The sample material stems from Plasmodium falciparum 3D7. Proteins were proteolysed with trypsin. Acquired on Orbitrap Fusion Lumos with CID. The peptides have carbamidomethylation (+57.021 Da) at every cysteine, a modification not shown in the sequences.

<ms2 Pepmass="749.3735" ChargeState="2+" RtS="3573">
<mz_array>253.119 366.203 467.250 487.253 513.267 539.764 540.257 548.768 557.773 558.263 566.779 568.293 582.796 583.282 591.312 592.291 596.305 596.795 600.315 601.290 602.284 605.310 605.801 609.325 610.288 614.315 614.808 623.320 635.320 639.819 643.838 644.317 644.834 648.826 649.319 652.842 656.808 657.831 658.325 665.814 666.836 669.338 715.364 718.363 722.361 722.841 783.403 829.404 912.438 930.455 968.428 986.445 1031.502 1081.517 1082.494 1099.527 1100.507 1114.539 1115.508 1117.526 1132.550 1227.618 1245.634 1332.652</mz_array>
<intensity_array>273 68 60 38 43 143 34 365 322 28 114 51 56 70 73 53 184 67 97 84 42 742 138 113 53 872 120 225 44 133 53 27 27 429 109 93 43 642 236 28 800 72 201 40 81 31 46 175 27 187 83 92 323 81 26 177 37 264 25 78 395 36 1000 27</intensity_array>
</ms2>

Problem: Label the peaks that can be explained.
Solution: 253.12 (y2); 366.20 (y3); 467.25 (y4); 568.29 (y5); 487.25 (b5); 602.28 (b6); 715.36 (b7); 829.40 (b8); 930.46 (b9); 1031.50 (b10); 1132.55 (b11); 566.78 (b11++); 1245.63 (b12); 623.32 (b12++); 666.84 (b13++); 912.44 (b9-H2O); 1114.54 (b11-H2O); 557.77 (b11-H2O++); 558.26 (b11-NH3++); 1227.62 (b12-H2O); 614.32 (b12-H2O++); 614.81 (b12-NH3++); 657.83 (b13-H2O++); 658.33 (b13-NH3++)

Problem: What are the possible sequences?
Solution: KVGSDDLNTTTISF [high, 99%]

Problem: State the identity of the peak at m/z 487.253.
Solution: The m/z 487.253 peak is b5, meaning the first 5 residues (KVGSD), charge 1+.